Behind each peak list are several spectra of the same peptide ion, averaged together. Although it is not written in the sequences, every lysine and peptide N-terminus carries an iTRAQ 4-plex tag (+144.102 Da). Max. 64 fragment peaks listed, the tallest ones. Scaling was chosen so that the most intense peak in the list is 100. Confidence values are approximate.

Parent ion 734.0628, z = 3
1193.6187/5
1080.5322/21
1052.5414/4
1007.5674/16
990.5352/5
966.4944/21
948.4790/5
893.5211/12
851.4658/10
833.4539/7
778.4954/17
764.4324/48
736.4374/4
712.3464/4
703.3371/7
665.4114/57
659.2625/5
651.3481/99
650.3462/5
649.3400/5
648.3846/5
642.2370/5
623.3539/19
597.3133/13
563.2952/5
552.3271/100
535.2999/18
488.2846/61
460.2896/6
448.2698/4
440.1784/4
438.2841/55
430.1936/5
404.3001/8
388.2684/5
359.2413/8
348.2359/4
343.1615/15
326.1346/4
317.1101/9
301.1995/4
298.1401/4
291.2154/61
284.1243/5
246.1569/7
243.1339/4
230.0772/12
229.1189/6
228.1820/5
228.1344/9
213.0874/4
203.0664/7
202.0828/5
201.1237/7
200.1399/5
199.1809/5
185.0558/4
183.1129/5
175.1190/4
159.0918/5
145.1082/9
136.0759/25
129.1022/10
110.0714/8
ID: TLEYISDNLNDLINFK, confident
Formula: C94[13C]6H158N22[15N]2O31
Theoretical neutral mass: 2199.1667 Da
Matched peaks: 552.3271 y3, 651.3481 b4, 291.2154 y1, 488.2846 b3, 665.4114 y4, 438.2841 y2, 764.4324 b5, 136.0759 imm Y, 966.4944 b7, 1080.5322 b8, 623.3539 a4, 535.2999 y3-NH3, 778.4954 y5, 1007.5674 y7, 343.1615 int. DNL, 230.0772 int. DN, 893.5211 y6, 851.4658 b6, 145.1082 cleaved tag, 317.1101 int. SDN, 228.1344 int. NL, 359.2413 b2, 201.1237 int. IS, 203.0664 int. SD, 246.1569 b1, 833.4539 b6-H2O, 229.1189 int. DL, 460.2896 a3, 990.5352 y7-NH3, 948.4790 b7-H2O, 183.1129 int. IS-H2O, 1193.6187 b9, 430.1936 int. ISDN, 648.3846 y4-NH3, 202.0828 int. DN-CO, 200.1399 int. NL-CO, 736.4374 a5, 185.0558 int. SD-H2O, 1052.5414 a8, 243.1339 int. LE

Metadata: The sample comes from Plasmodium falciparum. Spectra were acquired by HCD fragmentation.